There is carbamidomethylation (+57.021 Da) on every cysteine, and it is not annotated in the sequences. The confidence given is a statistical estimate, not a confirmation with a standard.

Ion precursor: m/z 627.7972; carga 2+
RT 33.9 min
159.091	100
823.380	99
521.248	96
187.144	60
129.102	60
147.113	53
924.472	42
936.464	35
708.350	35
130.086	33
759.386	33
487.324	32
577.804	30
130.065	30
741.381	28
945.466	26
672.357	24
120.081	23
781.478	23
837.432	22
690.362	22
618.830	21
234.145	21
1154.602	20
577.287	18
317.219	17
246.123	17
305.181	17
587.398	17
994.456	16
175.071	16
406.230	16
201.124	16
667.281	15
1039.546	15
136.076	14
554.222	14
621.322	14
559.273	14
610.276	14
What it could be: {"DSQSFLDDTVK": 0.99}
Modifications: none
Elemental formula: C53H83N13O22
Mass error: +1.8 ppm
Intensity explained: 27%
Cleavages seen: 5 of 10
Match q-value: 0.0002
Taxon: Saccharomyces cerevisiae
Residues the ladder does not order: D1-Q3, D7-V10
Fragment assignments:
120.08,imm F
129.10,y1-H2O
130.09,y1-NH3
147.11,y1
175.07,a2
559.27,y5-H2O
577.29,y5
672.36,y6-H2O
690.36,y6
837.43,y7
924.47,y8
Likely interfering peptide: KAEETISWLDSNTTASK, charge 3, m/z 627.65; its peaks: y2 234.15, y3 305.18, y4 406.23, y6 621.32, y7 708.35, b7 759.39, y8 823.38, y9 936.46, b8 945.47

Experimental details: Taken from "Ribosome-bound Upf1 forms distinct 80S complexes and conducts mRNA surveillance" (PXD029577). Source species: Saccharomyces cerevisiae. RNase I-digested lysates; anti-FLAG immunopurification of ribosomes; sucrose cushion pelleting; short SDS-PAGE, in-gel trypsin digestion; nanoLC C18 reversed-phase, 60 min gradient; data-dependent HCD MS/MS on Orbitrap Fusion Lumos or Q Exactive. Experimental condition: method: Orbitrap Fusion Lumos, C-terminal FLAG tag dataset. Digestion: trypsin.